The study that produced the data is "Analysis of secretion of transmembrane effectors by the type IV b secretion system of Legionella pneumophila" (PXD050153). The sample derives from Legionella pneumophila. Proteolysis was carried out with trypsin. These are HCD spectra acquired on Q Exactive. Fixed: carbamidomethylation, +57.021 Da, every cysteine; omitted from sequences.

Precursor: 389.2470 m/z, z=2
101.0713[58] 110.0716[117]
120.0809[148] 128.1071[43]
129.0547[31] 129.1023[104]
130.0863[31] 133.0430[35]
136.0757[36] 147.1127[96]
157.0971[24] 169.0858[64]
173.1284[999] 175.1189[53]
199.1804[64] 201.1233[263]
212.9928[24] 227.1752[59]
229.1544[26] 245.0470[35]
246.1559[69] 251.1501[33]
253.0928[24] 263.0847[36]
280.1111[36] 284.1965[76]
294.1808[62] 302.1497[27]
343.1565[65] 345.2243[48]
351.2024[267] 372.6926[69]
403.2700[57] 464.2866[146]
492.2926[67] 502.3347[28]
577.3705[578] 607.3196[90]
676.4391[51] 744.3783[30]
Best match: TVLIGFK - 99%
Calculated mass: 776.4796 Da
Precursor error: -0.2 ppm
Explained intensity: 71%
Bond coverage: 6 of 6
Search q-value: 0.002
Neutral mass: 776.479 Da
Order not shown by the fragments: none
Assignments: 120.0809 (imm F) | 129.1023 (y1-18) | 130.0863 (y1-17) | 147.1127 (y1) | 173.1284 (a2) | 199.1804 (int LI-28) | 201.1233 (b2) | 227.1752 (int LI) | 284.1965 (int LIG) | 294.1808 (y2) | 351.2024 (y3) | 464.2866 (y4) | 577.3705 (y5) | 676.4391 (y6)